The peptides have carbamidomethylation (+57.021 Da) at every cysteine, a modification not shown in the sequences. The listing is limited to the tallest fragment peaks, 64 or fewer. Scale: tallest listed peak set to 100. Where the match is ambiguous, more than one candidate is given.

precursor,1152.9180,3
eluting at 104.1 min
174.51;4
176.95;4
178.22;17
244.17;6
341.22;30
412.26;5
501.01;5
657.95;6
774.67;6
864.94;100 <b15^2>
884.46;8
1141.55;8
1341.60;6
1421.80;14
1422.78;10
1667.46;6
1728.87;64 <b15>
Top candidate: MNVRMFSLM[+15.9949]VGIFSVLNTTQFFIFDLNQK [25%] or M[+15.9949]NVRMFSLMVGIFSVLNTTQFFIFDLNQK [15%] or MNVRM[+15.9949]FSLMVGIFSVLNTTQFFIFDLNQK [15%]
Precursor neutral mass: 3455.732 Da

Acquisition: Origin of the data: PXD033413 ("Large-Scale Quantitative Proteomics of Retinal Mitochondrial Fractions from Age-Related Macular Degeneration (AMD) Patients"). The sample derives from Homo sapiens. Recorded for this sample: material: retinal pigment epithelium, organelle-enriched fraction; clinical group: early AMD (Minnesota Grading System stage 2). The digesting enzyme was trypsin. The spectra were recorded on Orbitrap Fusion Lumos.